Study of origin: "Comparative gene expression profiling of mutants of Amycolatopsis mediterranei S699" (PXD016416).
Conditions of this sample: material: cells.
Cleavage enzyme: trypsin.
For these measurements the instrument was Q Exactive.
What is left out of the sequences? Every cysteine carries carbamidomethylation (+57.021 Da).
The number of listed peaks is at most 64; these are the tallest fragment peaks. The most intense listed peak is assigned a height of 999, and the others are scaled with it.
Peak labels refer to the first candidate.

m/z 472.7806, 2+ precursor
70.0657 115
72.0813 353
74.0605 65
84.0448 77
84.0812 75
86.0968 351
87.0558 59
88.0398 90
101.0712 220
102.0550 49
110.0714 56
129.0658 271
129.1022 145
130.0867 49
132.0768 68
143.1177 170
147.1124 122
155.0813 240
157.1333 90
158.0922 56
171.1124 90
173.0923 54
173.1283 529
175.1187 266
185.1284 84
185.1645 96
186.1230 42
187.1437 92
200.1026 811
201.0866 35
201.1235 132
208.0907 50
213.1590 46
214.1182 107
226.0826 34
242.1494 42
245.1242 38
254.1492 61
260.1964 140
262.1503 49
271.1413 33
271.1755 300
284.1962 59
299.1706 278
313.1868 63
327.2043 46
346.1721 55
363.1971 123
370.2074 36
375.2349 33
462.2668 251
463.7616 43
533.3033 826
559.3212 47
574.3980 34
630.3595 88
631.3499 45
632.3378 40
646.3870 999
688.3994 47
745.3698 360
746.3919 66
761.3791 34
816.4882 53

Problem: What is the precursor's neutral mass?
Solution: First m/z − 1.00728, then × 2: 943.547 Da.

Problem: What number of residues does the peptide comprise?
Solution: The peptide has 10 residues.

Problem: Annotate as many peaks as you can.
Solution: {"175.12": "y1", "262.15": "y2", "363.20": "y3", "462.27": "y4", "533.30": "y5", "646.39": "y6", "816.49": "y8", "129.07": "b2", "200.10": "b3", "299.17": "b4", "158.09": "y1-NH3", "245.12": "y2-NH3", "346.17": "y3-NH3", "101.07": "a2", "271.18": "a4", "143.12": "int. AV-CO", "157.13": "int. IA-CO", "171.11": "int. AV", "173.13": "int. VT-CO", "185.13": "int. IA", "185.16": "int. VI-CO", "201.12": "int. VT", "213.16": "int. VI", "242.15": "int. AAV", "284.20": "int. AVI", "72.08": "imm. V", "74.06": "imm. T", "86.10": "imm. L/I"}

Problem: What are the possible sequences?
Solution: GAAVIAVTSR (99%)

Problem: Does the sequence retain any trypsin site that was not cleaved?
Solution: No, none.

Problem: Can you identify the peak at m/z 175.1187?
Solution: Ion y1 is the peak at m/z 175.1187: the last residue (R), charge 1+.

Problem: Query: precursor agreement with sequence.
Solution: theoretical_mz=472.7798; error=+1.7 ppm.

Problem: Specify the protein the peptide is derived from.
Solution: SIS domain-containing protein (RAM_14580, A0A9R0NVG4), residues 133 to 142.